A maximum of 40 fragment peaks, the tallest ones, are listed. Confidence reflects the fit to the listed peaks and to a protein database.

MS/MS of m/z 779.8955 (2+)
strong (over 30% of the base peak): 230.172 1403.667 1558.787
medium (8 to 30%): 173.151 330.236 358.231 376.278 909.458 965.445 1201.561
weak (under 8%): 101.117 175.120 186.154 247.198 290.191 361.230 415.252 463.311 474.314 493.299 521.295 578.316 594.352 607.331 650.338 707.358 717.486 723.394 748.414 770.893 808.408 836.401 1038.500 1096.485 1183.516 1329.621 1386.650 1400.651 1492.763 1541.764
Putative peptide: [TMT6plex]-QYEGEEMSK[TMT6plex]
Probability: 99%
Next best: none found
PTMs: a TMT 6/10/11-plex tag on the N-terminus and a TMT 6/10/11-plex tag on K9
Theoretical neutral mass: 1557.7751 Da
Mass error: +0.9 ppm
Bond coverage: 8 of 8
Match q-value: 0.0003
Specificity: one end was not made by the enzyme
Order not fixed by the main ion series: none
Identified fragments:
ion	m/z
precursor	1558.787
whole tag	230.172
b1	358.231
y8	1201.561
b6	965.445
a1	330.236
y1	376.278
y6	909.458
b2	521.295
b3	650.338
y2	463.311
y3	594.352
b5	836.401
y4	723.394
y7	1038.500
b7	1096.485
precursor-H2O++	770.893
a2	493.299
b8	1183.516
a5	808.408
b4	707.358

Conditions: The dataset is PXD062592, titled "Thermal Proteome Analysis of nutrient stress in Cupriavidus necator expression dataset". Source organism: Cupriavidus necator H16. The digest was prepared with trypsin. Measurements were performed with Q Exactive as the instrument. Peaks come from MaxQuant's processed lists, in which most multiply charged fragments are given as 1+.